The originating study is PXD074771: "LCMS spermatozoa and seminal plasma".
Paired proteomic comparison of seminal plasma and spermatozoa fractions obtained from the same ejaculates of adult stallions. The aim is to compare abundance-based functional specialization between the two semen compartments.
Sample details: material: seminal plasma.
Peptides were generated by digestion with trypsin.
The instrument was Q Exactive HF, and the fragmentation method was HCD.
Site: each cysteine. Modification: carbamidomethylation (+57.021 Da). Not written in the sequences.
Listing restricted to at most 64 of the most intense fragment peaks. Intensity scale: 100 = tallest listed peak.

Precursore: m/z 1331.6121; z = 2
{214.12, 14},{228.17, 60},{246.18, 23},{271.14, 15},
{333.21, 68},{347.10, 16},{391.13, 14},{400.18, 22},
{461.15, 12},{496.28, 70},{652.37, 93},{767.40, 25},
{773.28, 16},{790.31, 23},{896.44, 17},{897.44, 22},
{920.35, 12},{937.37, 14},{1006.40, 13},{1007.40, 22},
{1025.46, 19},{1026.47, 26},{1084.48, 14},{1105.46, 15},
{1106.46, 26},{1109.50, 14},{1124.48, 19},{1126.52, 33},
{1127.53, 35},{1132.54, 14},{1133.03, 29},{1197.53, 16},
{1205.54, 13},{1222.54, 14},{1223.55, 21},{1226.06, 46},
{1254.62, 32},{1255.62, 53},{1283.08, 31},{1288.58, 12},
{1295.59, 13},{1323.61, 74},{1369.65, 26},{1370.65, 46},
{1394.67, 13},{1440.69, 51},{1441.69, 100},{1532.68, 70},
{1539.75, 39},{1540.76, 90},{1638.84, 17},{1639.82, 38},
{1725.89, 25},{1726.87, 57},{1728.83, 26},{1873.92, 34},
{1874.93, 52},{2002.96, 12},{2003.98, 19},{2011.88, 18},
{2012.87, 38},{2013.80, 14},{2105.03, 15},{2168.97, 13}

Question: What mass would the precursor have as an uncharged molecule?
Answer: Using (m/z − 1.00728) × 2, the mass is 2661.210 Da.

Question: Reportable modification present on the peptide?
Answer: Negative.

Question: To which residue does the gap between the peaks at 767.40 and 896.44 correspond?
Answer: The two peaks differ by 129.04; this matches glutamate (E), residue mass 129.04.

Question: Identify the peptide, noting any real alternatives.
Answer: VNGECTEFSVVADKTEEDGVYSVK (confident, 99%)

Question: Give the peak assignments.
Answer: 246.18: y(2), 333.21: y(3), 496.28: y(4), 652.37: y(6), 767.40: y(7), 896.44: y(8), 1126.52: y(10), 1254.62: y(11), 1369.65: y(12), 1440.69: y(13), 1539.75: y(14), 1638.84: y(15), 214.12: b(2), 271.14: b(3), 400.18: b(4), 790.31: b(7), 937.37: b(8), 1222.54: b(11), 1109.50: y(10)-NH3, 773.28: b(7)-NH3, 920.35: b(8)-NH3, 1006.40: b(9)-H2O, 1105.46: b(10)-H2O, 347.10: int. GEC, 391.13: int. ECT, 461.15: int. NGEC, 1127.53: y(10) isotope, 1223.55: b(11) isotope

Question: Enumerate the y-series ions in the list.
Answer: y2, y3, y4, y6, y7, y8, y10, y11, y12, y13, y14 and y15.